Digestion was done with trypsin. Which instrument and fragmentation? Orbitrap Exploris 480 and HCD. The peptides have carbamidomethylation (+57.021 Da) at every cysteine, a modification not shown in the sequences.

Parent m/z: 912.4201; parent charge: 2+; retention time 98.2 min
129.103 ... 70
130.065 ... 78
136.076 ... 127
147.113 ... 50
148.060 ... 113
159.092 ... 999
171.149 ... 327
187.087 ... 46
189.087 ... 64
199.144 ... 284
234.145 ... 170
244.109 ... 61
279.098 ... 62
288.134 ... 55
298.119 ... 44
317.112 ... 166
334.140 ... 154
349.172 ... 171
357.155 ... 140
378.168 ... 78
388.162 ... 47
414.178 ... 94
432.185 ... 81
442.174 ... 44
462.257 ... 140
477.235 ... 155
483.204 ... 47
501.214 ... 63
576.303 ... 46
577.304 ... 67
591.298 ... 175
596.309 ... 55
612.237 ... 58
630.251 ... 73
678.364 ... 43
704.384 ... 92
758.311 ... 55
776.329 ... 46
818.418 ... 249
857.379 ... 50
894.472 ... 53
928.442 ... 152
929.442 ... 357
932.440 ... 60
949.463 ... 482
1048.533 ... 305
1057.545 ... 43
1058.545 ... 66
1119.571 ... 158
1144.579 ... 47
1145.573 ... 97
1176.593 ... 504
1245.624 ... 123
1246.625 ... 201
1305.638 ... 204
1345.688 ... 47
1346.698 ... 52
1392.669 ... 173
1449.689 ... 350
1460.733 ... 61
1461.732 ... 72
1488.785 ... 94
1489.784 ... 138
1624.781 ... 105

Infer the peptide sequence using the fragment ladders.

The precursor is at m/z 912.4201, its charge is 2+, and its neutral mass is 1822.826 Da.

Reading from the C-terminal end, the y series starts at water plus a proton (19.018):
y1 147.113: +128.095 = K
y2 234.145: +87.032 = S
y3 349.172: +115.027 = D
y4 462.257: +113.085 = L/I
y5 591.298: +129.041 = E
y6 704.384: +113.086 = L/I
y7 818.418: +114.034 = N
y8 949.463: +131.045 = M
y9 1048.533: +99.070 = V
y10 1119.571: +71.038 = A
y11 1176.593: +57.022 = G
y12 1305.638: +129.045 = E
y13 1392.669: +87.031 = S
y14 1449.689: +57.020 = G
The last y ion falls 374.14 short of MH+, which corresponds to a gap, not read here

Beginning at a proton (1.007), read the b ions from the N-terminus:
b2 189.087: +188.080 = tentatively G + M, or S + T, order unknown
b4 432.185: +243.098 = tentatively D + Q, or E + N, or G + W, order unknown

Given the precursor mass, the b ion at 189.087 and the y ion at 1449.689 break bonds that are 186.06 apart: W

These steps get as far as <188.080>WGSEGAVMNLELDSK, leaving the gaps open. Each L may be isoleucine.

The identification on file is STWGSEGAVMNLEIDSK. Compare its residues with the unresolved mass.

188.080 = ST (calculated 188.080)
Whole peptide: calculated 1822.841 Da, measured 1822.826.

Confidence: 90%
Peak annotations: 129.103 is y1-H2O | 147.113 is y1 | 159.092 is imm W | 189.087 is b2 | 234.145 is y2 | 244.109 is internal WG | 288.134 is internal TW | 349.172 is y3 | 357.155 is b3-H2O | 414.178 is b4-H2O | 432.185 is b4 | 462.257 is y4 | 501.214 is b5-H2O | 591.298 is y5 | 630.251 is b6-H2O | 704.384 is y6 | 758.311 is b8-H2O | 818.418 is y7 | 857.379 is b9-H2O | 932.440 is y8-NH3 | 949.463 is y8 | 1048.533 is y9 | 1119.571 is y10 | 1176.593 is y11 | 1305.638 is y12 | 1392.669 is y13 | 1449.689 is y14